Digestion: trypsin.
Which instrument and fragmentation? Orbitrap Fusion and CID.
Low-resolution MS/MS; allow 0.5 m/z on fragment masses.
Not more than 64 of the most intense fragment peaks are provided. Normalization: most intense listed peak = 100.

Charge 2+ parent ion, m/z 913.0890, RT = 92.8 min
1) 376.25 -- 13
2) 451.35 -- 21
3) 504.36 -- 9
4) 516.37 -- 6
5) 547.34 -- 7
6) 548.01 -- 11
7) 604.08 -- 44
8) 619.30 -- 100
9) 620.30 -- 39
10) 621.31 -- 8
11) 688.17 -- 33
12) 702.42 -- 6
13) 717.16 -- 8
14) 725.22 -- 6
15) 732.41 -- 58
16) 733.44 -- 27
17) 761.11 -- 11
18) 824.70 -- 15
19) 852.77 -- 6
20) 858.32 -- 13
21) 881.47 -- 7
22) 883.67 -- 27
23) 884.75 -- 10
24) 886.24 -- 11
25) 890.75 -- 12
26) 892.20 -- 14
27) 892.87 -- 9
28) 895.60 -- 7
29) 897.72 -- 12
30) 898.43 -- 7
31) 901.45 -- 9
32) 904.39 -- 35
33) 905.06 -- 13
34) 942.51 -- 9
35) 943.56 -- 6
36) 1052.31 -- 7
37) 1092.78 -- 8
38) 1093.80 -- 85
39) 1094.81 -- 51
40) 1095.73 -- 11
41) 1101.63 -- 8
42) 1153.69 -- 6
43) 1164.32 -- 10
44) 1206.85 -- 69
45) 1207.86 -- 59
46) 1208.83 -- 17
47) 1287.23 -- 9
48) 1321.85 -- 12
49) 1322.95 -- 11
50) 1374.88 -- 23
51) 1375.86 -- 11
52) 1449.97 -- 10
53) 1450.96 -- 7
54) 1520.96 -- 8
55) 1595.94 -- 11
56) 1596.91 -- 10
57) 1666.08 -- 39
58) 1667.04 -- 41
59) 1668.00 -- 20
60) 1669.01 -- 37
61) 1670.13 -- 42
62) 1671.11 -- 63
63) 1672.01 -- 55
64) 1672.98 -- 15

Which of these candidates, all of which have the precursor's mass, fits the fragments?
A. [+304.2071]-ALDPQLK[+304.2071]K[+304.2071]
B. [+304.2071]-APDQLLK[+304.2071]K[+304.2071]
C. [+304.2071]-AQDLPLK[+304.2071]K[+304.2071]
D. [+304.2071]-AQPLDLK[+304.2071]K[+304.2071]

Answer: C
The matched b and y ions number 9 for A, 9 for B, 16 for C and 10 for D.

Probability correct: 99%
Marked peaks: b3 619.30, y4 1093.80, y5 1206.85, y5 13C 1207.86, b4 732.41, y4 13C 1094.81, y5^2+ 604.08, b3 13C 620.30, prec-H2O^2+ 904.39, b7^2+ 688.17, y2 883.67, b4 13C 733.44, b7 1374.88, y1 451.35, prec-NH3^2+ 905.06, b1 376.25, y6 1321.85, b7 13C 1375.86, y6 13C 1322.95, y7 1449.97, y2 13C 884.75, b6 942.51, b2 504.36, y7 13C 1450.96, y4^2+ 547.34, b6 13C 943.56